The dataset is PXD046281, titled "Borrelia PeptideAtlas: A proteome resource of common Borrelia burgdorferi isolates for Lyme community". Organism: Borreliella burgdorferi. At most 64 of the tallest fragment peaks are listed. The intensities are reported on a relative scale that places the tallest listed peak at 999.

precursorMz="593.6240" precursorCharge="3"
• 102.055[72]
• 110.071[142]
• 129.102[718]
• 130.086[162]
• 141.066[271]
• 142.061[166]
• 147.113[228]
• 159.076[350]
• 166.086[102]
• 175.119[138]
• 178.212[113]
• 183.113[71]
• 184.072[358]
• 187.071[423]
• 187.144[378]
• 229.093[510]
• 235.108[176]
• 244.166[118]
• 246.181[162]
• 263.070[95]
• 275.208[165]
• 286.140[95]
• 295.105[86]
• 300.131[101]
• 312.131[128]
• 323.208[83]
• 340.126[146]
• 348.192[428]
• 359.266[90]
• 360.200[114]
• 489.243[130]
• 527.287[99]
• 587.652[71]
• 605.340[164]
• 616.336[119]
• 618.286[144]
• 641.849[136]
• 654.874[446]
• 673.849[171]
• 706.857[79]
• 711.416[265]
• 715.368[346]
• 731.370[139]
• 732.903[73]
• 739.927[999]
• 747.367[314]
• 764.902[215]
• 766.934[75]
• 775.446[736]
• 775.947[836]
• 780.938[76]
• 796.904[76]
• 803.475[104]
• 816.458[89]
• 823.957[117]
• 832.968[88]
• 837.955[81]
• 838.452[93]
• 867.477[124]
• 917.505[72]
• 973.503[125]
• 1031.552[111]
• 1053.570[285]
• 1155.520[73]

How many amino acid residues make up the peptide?
Residue count: 15.

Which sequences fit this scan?
GEVM[Oxidation]DLNHGQM[Oxidation]FLKK
Reliability: firm

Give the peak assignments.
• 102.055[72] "E immonium"
• 110.071[142] "H immonium"
• 129.102[718] "y1-H2O"
• 130.086[162] "y1-NH3"
• 141.066[271] "?"
• 142.061[166] "?"
• 147.113[228] "y1"
• 159.076[350] "a2"
• 166.086[102] "?"
• 175.119[138] "?"
• 178.212[113] "?"
• 183.113[71] "?"
• 184.072[358] "?"
• 187.071[423] "b2"
• 187.144[378] "?"
• 229.093[510] "?"
• 235.108[176] "?"
• 244.166[118] "?"
• 246.181[162] "?"
• 263.070[95] "?"
• 275.208[165] "y2"
• 286.140[95] "b3"
• 295.105[86] "?"
• 300.131[101] "?"
• 312.131[128] "?"
• 323.208[83] "?"
• 340.126[146] "?"
• 348.192[428] "?"
• 359.266[90] "?"
• 360.200[114] "?"
• 489.243[130] "?"
• 527.287[99] "?"
• 587.652[71] "?"
• 605.340[164] "?"
• 616.336[119] "y10^2"
• 618.286[144] "?"
• 641.849[136] "y11-CH4SO^2"
• 654.874[446] "?"
• 673.849[171] "y11^2"
• 706.857[79] "?"
• 711.416[265] "?"
• 715.368[346] "y12-CH4SO^2"
• 731.370[139] "?"
• 732.903[73] "?"
• 739.927[999] "?"
• 747.367[314] "y12^2"
• 764.902[215] "y13-CH4SO^2"
• 766.934[75] "?"
• 775.446[736] "?"
• 775.947[836] "?"
• 780.938[76] "?"
• 796.904[76] "y13^2"
• 803.475[104] "y7-CH4SO"
• 816.458[89] "?"
• 823.957[117] "?"
• 832.968[88] "?"
• 837.955[81] "?"
• 838.452[93] "?"
• 867.477[124] "y7"
• 917.505[72] "?"
• 973.503[125] "?"
• 1031.552[111] "?"
• 1053.570[285] "?"
• 1155.520[73] "?"